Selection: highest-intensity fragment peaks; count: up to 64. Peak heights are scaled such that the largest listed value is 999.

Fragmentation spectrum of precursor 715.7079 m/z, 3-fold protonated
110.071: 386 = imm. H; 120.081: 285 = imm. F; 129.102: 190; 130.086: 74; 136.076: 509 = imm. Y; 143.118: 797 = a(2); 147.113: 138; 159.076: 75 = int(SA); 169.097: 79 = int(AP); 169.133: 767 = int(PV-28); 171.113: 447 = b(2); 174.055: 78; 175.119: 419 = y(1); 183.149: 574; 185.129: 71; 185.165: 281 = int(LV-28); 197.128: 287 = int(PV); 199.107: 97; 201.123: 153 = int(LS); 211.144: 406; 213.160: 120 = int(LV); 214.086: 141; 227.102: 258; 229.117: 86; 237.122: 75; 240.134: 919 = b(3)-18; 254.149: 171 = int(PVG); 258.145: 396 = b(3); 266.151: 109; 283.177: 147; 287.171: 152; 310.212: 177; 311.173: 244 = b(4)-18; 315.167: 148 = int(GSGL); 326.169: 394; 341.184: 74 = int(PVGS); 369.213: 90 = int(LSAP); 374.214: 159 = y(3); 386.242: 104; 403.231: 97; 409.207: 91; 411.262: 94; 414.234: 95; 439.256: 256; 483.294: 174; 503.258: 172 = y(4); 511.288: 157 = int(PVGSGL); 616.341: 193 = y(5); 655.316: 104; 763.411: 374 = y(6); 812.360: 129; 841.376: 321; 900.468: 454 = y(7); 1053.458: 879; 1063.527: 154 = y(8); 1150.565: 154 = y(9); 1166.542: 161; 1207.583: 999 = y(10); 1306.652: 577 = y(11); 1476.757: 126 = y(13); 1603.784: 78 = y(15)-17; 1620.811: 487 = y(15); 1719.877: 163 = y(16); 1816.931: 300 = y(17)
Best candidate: GLSAPVGSGLVGSYHFIEQAR (prob. 0.99)
Calculated mass: 2144.1015 Da | Mass error: +0.2 ppm | Share of listed intensity explained: 66% | Backbone bonds with an ion: 16 of 20 | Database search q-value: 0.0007 | Observed mass: 2144.102 Da

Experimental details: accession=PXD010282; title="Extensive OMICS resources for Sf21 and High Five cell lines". Organisms in this study: Spodoptera frugiperda and Trichoplusia ni. The sample: strain: Sf21; material: cells; extract: tryptic peptides, high pH reversed-phase prefractionated; method: MaxQuant Andromeda peak list, HCD FTMS. Digest: trypsin. These are deconvoluted peaks, so an ion of higher charge, the precursor included, can appear at its 1+ m/z.